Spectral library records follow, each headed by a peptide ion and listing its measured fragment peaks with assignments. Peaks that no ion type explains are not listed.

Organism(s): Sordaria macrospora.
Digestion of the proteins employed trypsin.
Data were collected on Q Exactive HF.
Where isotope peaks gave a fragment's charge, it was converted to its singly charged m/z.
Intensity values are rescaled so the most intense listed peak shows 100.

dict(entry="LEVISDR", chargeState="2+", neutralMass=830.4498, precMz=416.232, mass_to_charge=[72.082, 84.045, 86.097, 102.056, 158.093, 173.129, 175.119, 183.114, 185.165, 201.124, 213.160, 215.139, 229.119, 243.134, 360.155, 377.177, 490.264, 589.332, 718.372], i=[44, 8, 100, 8, 5, 4, 34, 2, 7, 9, 5, 39, 4, 33, 5, 16, 18, 47, 13], ion=["imm. V", "imm. E-H2O", "imm. L/I", "imm. E", "y(1)-NH3", "int IS-CO", "y(1)", "int IS-H2O", "int VI-CO", "int IS", "int VI", "a(2)", "int EV", "b(2)", "y(3)-NH3", "y(3)", "y(4)", "y(5)", "y(6)"])
How sure: 0.95

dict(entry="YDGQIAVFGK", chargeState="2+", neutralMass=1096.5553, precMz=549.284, mass_to_charge=[84.045, 84.082, 86.097, 101.072, 120.081, 129.103, 130.086, 136.076, 143.118, 147.113, 157.134, 158.094, 171.113, 185.129, 186.088, 186.125, 187.108, 204.135, 242.151, 251.103, 279.098, 284.198, 299.172, 301.114, 336.118, 351.203, 370.210, 414.197, 446.168, 450.271, 464.179, 521.310, 634.397, 802.445, 819.477, 934.503], i=[3, 6, 27, 6, 12, 12, 4, 100, 2, 11, 3, 1, 3, 6, 6, 3, 4, 21, 2, 22, 24, 4, 3, 6, 4, 39, 5, 2, 3, 13, 3, 19, 15, 2, 17, 12], ion=["imm. Q-NH3", "imm. K-NH3", "imm. L/I", "imm. Q", "imm. F", "y(1)-H2O", "y(1)-NH3", "imm. Y", "int AV-CO", "y(1)", "int IA-CO", "int GQ-CO", "int AV", "int IA", "int GQ", "y(2)-H2O", "y(2)-NH3", "y(2)", "int QI", "a(2)", "b(2)", "int IAV", "int GQI", "int DGQ", "b(3)", "y(3)", "int GQIA", "int DGQI", "b(4)-H2O", "y(4)", "b(4)", "y(5)", "y(6)", "y(8)-NH3", "y(8)", "y(9)"])
How sure: 0.99

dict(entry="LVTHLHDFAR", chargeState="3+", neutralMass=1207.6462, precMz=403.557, mass_to_charge=[86.097, 110.072, 120.081, 175.119, 185.165, 211.119, 213.160, 223.156, 239.114, 251.150, 338.184, 352.198, 393.225, 508.254, 548.293, 645.312, 758.396, 895.462, 996.501], i=[100, 43, 11, 41, 56, 7, 9, 9, 40, 10, 9, 13, 26, 20, 7, 61, 49, 24, 26], ion=["imm. L/I", "imm. H", "imm. F", "y(1)", "a(2)", "int TH-CO", "b(2)", "int HL-CO", "int TH", "int HL", "int VTH", "int THL", "y(3)", "y(4)", "y(9) 2+", "y(5)", "y(6)", "y(7)", "y(8)"])
How sure: 0.99

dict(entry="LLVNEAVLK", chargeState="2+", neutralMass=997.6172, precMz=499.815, mass_to_charge=[72.082, 84.045, 84.082, 86.097, 129.103, 130.087, 147.113, 185.165, 199.181, 213.161, 214.119, 227.176, 244.094, 260.198, 315.131, 343.162, 359.265, 414.199, 430.303, 559.344, 673.391, 772.458, 885.538], i=[18, 3, 6, 100, 9, 7, 12, 22, 41, 5, 3, 21, 3, 10, 6, 3, 3, 12, 3, 3, 12, 24, 5], ion=["imm. V", "imm. E-H2O", "imm. K-NH3", "imm. L/I", "y(1)-H2O", "y(1)-NH3", "y(1)", "int LV-CO", "a(2)", "int LV", "int VN", "b(2)", "int NE", "y(2)", "int NEA", "int VNE", "y(3)", "int VNEA", "y(4)", "y(5)", "y(6)", "y(7)", "y(8)"])
How sure: 0.99

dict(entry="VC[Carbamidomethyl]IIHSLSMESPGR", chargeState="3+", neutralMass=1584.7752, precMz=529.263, mass_to_charge=[84.045, 86.097, 102.056, 104.054, 110.072, 133.043, 158.092, 165.101, 173.129, 175.119, 183.113, 201.124, 225.098, 232.112, 246.128, 251.150, 260.107, 274.124, 329.193, 338.182, 364.235, 416.228, 527.257, 541.760, 545.271, 623.327, 676.311, 710.368, 763.338, 876.422, 963.453, 1100.521], i=[8, 100, 12, 17, 40, 5, 12, 6, 6, 27, 7, 77, 9, 6, 14, 10, 16, 10, 17, 5, 6, 29, 5, 11, 29, 17, 8, 4, 25, 11, 26, 21], ion=["imm. E-H2O", "imm. L/I", "imm. E", "imm. M", "imm. H", "imm. C(cam)", "y(1)-NH3", "y(3) 2+", "int SL-CO", "y(1)", "int SL-H2O", "int SL", "int HS", "a(2)", "int C[Carbamidomethyl]I-CO", "int IH", "b(2)", "int C[Carbamidomethyl]I", "y(3)", "int IHS", "int IIH", "y(4)", "y(5)-H2O", "y(10)-H2O 2+", "y(5)", "b(5)", "y(6)", "b(6)", "y(7)", "y(8)", "y(9)", "y(10)"])
How sure: 0.99